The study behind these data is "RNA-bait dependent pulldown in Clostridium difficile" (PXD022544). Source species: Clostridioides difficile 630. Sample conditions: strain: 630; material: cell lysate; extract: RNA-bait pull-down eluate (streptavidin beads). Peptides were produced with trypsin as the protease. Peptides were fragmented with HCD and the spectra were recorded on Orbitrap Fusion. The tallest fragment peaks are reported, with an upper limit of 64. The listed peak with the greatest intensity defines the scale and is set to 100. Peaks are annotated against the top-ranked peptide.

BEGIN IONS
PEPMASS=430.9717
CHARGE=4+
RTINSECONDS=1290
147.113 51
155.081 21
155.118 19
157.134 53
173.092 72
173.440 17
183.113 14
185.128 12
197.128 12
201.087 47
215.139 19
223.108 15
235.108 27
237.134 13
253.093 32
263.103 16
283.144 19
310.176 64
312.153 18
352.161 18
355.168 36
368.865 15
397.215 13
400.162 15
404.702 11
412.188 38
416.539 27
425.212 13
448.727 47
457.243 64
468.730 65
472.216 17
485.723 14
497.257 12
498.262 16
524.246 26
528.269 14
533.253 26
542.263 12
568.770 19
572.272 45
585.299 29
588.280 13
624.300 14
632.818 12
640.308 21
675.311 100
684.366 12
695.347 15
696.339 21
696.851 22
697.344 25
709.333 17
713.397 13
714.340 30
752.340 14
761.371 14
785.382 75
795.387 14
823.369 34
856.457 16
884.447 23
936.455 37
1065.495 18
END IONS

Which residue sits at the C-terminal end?
It is lysine (K).

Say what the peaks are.
147.113: y1 +K, 310.176: y2 +Y, 457.243: y3 +F, 572.272: y4 +D, 709.333: y5 +H, 355.168: y5^2, 404.702: y6^2 +V, 640.308: y10^2, 696.851: y11^2 +L, 761.371: y12^2 +E, 632.818: b11^2, 183.113: b2-NH3, 312.153: b3-NH3, 448.727: b8-NH3^2, 498.262: b9-NH3^2, 624.300: b11-NH3^2, 697.344: b12-H2O^2, 352.161: internal DVH, 400.162: internal HDF, 472.216: internal AERD

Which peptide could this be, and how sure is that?
  KAELAERDVHDFYK - 99%

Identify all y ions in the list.
y1, y2, y3, y4, y5, y6, y10, y11 and y12.